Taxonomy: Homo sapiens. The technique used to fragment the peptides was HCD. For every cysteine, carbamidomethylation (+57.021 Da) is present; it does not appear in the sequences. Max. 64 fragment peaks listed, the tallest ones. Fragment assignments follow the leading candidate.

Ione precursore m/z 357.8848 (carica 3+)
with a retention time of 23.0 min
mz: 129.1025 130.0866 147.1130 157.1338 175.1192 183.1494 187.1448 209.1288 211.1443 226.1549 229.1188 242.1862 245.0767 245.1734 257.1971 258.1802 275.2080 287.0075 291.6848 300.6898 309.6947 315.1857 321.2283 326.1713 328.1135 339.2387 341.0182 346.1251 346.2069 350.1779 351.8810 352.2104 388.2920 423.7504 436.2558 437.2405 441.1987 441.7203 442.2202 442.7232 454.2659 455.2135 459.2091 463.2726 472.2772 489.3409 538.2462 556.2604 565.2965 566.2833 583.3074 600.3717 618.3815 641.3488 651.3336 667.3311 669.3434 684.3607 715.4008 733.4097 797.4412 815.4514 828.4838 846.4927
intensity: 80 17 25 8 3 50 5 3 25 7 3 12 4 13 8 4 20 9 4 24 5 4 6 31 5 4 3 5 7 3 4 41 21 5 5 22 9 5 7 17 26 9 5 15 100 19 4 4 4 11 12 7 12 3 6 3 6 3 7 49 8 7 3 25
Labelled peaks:
147.1130,y1 +K
275.2080,y2 +K
388.2920,y3 +L
489.3409,y4 +T
245.1734,y4++
618.3815,y5 +E
309.6947,y5++
733.4097,y6 +D
846.4927,y7 +L
423.7504,y7++
472.2772,y8++ +P
315.1857,y8+++
226.1549,b2 +KP
339.2387,b3 +L
454.2659,b4 +D
583.3074,b5 +E
684.3607,b6 +T
797.4412,b7 +L
463.2726,b8++ +K
129.1025,y1-H2O
130.0866,y1-NH3
257.1971,y2-H2O
258.1802,y2-NH3
600.3717,y5-H2O
300.6898,y5-H2O++
715.4008,y6-H2O
828.4838,y7-H2O
209.1288,b2-NH3
321.2283,b3-H2O
436.2558,b4-H2O
437.2405,b4-NH3
565.2965,b5-H2O
566.2833,b5-NH3
667.3311,b6-NH3
351.8810,precursor-H2O+++
352.2104,precursor-NH3+++
183.1494,int PL-CO
211.1443,int PL
229.1188,int LD
242.1862,int LK
245.0767,int DE
326.1713,int PLD
328.1135,int DET-H2O
346.1251,int DET
455.2135,int PLDE
459.2091,int LDET
556.2604,int PLDET
669.3434,int PLDETL
Peptide matches:
1. KPLDETLKK (confidence 99%)
Calculated mass: 1070.6336 Da
Mass error: -0.9 ppm
Share of listed intensity explained: 89%
Backbone bonds with an ion: 8 of 8
Species: Homo sapiens
Precursor neutral mass: 1070.633 Da
Order not shown by the fragments: none